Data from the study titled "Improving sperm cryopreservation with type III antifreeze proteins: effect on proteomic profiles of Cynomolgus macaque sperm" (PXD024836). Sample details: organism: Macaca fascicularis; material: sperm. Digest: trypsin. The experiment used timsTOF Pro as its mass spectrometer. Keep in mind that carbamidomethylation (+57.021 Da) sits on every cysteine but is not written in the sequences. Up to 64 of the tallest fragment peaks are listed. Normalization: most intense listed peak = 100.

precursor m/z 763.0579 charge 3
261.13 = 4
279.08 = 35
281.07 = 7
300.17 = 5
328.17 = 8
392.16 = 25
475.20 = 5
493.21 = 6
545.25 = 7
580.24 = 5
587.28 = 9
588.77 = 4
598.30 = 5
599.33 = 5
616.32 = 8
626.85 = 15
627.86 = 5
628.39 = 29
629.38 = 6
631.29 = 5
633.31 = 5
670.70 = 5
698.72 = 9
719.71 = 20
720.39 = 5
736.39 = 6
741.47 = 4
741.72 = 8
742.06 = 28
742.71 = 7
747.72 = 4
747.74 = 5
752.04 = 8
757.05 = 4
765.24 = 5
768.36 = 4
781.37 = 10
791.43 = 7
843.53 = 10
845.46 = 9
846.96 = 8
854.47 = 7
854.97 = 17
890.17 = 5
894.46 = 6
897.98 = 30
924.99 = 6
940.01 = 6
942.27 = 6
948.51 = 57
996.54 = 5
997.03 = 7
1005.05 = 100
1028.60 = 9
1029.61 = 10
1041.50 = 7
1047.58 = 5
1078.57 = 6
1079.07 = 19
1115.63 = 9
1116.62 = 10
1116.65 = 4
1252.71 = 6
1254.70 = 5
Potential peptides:
1. MM(ox)ITSQDVLHSWTIPTLGLK | 75%
2. M(ox)MITSQDVLHSWTIPTLGLK | 25%
Observed mass: 2286.152 Da
Identified fragments under the best match: y6 = 628.39 | y7 = 741.47 | y9 = 1028.60 | y10 = 1115.63 | y11 = 1252.71 | y11²⁺ = 626.85 | y15²⁺ = 854.47 | y16²⁺ = 897.98 | y17²⁺ = 948.51 | y18²⁺ = 1005.05 | y19²⁺ = 1078.57 | b2 = 279.08 | b3 = 392.16 | b4 = 493.21 | b5 = 580.24 | y15-H2O²⁺ = 845.46 | y18-NH3²⁺ = 996.54 | b3-CH4SO = 328.17 | b4-H2O = 475.20 | precursor-CH4SO³⁺ = 741.72 | precursor-H2O³⁺ = 757.05 | internal M(ox)I = 261.13 | y9 iso1 = 1029.61